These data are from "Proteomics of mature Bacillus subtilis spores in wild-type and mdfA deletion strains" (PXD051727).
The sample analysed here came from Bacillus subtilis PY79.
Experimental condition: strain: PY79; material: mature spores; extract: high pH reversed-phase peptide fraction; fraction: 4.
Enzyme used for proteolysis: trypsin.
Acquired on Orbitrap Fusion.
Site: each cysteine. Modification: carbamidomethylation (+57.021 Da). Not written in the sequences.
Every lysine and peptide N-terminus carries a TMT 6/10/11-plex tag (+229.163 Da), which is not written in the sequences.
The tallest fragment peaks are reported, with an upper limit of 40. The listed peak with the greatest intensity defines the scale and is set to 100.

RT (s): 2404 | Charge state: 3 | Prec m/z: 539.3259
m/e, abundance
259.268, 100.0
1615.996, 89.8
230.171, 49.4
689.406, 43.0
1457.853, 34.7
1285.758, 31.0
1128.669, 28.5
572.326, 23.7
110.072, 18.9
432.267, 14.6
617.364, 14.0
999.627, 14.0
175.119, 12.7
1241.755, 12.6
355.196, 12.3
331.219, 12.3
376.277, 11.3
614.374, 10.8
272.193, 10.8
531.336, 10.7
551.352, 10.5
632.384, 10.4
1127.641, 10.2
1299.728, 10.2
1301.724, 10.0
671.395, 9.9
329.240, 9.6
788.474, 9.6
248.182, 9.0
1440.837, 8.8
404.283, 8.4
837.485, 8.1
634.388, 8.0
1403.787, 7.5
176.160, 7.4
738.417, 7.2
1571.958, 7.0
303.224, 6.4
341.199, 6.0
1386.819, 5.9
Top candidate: TPVKDEIISR
Est. probability: 0.45
Alternative assignments: TPVKDEILSR (prob. 0.45)
Fragment matches, assuming the first: 175.12 = y1, 617.36 = y5, 331.22 = b1, 999.63 = b5, 1128.67 = b6, 1241.76 = b7, 634.39 = y9-H2O^2, 303.22 = a1, 230.17 = cleaved tag